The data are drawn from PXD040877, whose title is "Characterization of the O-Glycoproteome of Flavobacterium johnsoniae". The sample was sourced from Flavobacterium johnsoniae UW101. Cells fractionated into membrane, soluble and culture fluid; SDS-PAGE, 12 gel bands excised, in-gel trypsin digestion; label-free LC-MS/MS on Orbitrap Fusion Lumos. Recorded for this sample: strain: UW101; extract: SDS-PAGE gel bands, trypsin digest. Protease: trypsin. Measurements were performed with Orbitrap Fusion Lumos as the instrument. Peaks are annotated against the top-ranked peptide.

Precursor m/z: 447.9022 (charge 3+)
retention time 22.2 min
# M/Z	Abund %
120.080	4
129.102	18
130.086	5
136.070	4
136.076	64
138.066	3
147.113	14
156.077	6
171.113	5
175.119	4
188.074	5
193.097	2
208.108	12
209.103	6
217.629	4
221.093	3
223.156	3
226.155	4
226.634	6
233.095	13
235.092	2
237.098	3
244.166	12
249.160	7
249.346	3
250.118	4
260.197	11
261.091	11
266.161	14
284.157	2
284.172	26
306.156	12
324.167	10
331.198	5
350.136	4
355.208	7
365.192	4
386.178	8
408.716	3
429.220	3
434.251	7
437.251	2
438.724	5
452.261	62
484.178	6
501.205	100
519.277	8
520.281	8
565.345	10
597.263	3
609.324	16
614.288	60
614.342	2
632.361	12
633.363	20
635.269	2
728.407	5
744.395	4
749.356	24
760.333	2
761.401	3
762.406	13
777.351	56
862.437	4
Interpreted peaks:
b4 501.205
immonium Y 136.076
y4 452.261
b5 614.288
b6 777.351
y2 284.172
a6 749.356
y1-H2O 129.102
y1 147.113
y2-H2O 266.161
int PAH 306.156
y5 565.345
b3 386.178
y4-H2O 434.251
y3 355.208
int AH 209.103
y4++ 226.634
b4-NH3 484.178
y6 728.407
y1-NH3 130.086
b5-NH3 597.263
Suggested sequence: RNDDIYIPAHK (near certain)
Mods: none
Formula: C59H92N18O18
Theoretical neutral mass: 1340.6837 Da
Mass error: +0.8 ppm
Matched intensity: 66%
Species: Flavobacterium johnsoniae
Apparently also in the isolation window: MELSTSPK, 2+, precursor 446.73. Ions: y2 244.166, b2 261.091, y3 331.198, y5 519.277, y6 632.361, y7 761.401